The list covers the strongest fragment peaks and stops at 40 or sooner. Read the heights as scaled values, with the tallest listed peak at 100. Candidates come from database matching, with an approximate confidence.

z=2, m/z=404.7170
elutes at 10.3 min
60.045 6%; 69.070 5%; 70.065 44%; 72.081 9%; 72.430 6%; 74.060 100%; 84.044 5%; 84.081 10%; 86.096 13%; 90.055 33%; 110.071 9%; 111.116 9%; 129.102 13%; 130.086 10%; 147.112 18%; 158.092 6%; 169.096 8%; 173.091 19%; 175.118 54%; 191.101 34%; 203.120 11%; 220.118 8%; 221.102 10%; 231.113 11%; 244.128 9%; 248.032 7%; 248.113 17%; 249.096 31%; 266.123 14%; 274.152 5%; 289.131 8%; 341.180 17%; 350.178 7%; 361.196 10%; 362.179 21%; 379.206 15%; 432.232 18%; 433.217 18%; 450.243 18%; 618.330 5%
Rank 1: QHLAPATA (0.99)
Modified residues: none
Formula: C35H57N11O11
Matched intensity: 69%
Cleavages seen: 6 of 7
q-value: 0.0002
Protein: Large ribosomal subunit protein bL20 (rplT, A0A0K2G7B9)
Location: 115-122
Organism: Nitrospira moscoviensis
Observed mass: 807.419 Da
Residues whose order the peaks leave open: Q1-H2
Ion assignments:
60.045 6% ?; 69.070 5% ?; 70.065 44% imm. P; 72.081 9% ?; 72.430 6% ?; 74.060 100% imm. T; 84.044 5% imm. Q-NH3; 84.081 10% ?; 86.096 13% imm. L/I; 90.055 33% y(1); 110.071 9% imm. H; 111.116 9% ?; 129.102 13% ?; 130.086 10% ?; 147.112 18% ?; 158.092 6% ?; 169.096 8% internal-AP; 173.091 19% y(2)-H2O; 175.118 54% ?; 191.101 34% y(2); 203.120 11% ?; 220.118 8% ?; 221.102 10% ?; 231.113 11% ?; 244.128 9% y(3)-H2O; 248.032 7% ?; 248.113 17% b(2)-H2O; 249.096 31% b(2)-NH3; 266.123 14% b(2); 274.152 5% b(5)^2+; 289.131 8% ?; 341.180 17% y(4)-H2O; 350.178 7% ?; 361.196 10% b(3)-H2O; 362.179 21% b(3)-NH3; 379.206 15% b(3); 432.232 18% b(4)-H2O; 433.217 18% b(4)-NH3; 450.243 18% b(4); 618.330 5% b(6)

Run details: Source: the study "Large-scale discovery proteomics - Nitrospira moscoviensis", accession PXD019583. Sample source (organism): Nitrospira moscoviensis. Recorded for this sample: run type: fraction series; strain: M-1; genome: NZ_CP011801.1; material: cells; medium: NOB mineral salts medium with nitrite; setting: membrane bioreactor, steady state; extract: soluble protein fraction, high pH reversed-phase fractionated; fraction: high pH fraction 2. The protease used was trypsin. Data acquired on Q Exactive.